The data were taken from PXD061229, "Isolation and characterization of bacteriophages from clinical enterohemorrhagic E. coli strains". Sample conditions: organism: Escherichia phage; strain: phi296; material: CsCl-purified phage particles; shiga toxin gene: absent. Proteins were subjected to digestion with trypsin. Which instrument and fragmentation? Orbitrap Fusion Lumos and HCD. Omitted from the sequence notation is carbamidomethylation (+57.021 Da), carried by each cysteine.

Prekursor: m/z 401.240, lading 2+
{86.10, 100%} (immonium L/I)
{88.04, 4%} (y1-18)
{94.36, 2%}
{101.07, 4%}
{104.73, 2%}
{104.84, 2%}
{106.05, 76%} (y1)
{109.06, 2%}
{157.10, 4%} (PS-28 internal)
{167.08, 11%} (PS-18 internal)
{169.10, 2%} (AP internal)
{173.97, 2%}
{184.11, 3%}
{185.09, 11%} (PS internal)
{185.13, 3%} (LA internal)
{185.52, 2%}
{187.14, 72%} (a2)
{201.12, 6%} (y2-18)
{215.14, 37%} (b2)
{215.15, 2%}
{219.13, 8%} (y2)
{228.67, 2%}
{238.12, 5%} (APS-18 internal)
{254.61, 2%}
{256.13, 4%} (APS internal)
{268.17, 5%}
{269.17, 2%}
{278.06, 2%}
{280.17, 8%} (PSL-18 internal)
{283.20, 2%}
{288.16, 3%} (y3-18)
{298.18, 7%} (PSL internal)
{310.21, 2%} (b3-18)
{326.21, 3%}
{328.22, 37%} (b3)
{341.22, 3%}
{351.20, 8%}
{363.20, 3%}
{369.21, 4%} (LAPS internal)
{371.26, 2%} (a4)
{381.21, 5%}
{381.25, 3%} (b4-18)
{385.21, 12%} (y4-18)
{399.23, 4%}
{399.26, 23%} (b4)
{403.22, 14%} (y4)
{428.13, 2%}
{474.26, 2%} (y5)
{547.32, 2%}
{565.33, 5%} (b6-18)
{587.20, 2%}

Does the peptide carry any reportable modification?
No modifications to list.

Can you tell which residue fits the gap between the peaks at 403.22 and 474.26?
Subtraction gives 71.04, which matches the residue mass of alanine (A) (71.04).

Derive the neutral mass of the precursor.
Taking the proton mass 1.00728 off the m/z and then multiplying by 2 gives 800.465 Da.

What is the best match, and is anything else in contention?
- TILAPSLS, high, 98%

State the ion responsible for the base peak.
m/z 86.10 = immonium L/I; the immonium ion of leucine or isoleucine.

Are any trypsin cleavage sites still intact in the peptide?
Missed cleavages: none.